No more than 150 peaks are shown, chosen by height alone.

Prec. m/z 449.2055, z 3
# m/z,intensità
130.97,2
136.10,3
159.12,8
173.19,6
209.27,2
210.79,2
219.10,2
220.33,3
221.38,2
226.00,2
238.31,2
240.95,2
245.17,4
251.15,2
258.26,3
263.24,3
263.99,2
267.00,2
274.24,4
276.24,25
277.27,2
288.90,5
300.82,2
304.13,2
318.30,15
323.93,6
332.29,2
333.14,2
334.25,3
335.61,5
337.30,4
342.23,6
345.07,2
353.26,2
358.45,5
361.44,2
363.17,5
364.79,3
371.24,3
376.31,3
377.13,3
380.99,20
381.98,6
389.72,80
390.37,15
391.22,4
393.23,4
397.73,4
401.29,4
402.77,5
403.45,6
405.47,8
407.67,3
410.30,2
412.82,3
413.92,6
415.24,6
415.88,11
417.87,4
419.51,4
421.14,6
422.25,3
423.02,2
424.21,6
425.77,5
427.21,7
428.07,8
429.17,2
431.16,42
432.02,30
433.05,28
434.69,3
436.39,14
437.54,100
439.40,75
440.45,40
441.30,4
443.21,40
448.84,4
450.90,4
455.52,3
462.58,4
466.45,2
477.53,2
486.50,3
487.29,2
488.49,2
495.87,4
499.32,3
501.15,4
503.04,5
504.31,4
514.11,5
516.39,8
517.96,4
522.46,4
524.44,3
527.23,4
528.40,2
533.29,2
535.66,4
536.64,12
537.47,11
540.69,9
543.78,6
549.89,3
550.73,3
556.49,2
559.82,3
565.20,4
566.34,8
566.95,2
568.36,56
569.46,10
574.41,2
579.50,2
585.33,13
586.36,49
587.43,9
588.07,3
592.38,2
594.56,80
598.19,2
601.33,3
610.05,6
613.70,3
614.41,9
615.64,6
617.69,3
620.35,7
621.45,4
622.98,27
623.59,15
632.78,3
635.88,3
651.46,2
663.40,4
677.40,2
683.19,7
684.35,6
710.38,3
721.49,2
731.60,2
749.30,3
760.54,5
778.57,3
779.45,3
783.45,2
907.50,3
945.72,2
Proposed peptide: TGDKNFDEYTR
Confidence in the match: very high, 99%
PTMs: none | Molecular formula: C57H84N16O22 | Calculated monoisotopic mass: 1344.5946 Da | Matched intensity: 41% | Source protein: Cellobiose phosphorylase (SAMN02745229_02957, A0A1M6AGA5) | Position in protein: 357-367 | Protein's organism: Butyrivibrio fibrisolvens | Neutral mass: 1344.595 Da | Stretches of unproven order: K4-N5
Peaks accounted for: 276.24 -> y2 | 439.40 -> y3 | 568.36 -> y4 | 536.64 -> y8++ | 594.56 -> y9++ | 622.98 -> y10++ | 159.12 -> b2 | 274.24 -> b3 | 516.39 -> b5 | 663.40 -> b6 | 389.72 -> b7++ | 907.50 -> b8 | 586.36 -> b10++ | 585.33 -> y9-H2O++ | 380.99 -> b7-H2O++ | 415.88 -> y6++ or y10+++ | 443.21 -> precursor-H2O+++ | 136.10 -> immonium Y | 569.46 -> y4 iso1

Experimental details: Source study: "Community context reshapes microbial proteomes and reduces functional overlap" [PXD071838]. The proteins were cleaved with trypsin. Fragmentation was done with CID. MS2 resolution: low (0.5 m/z tolerance).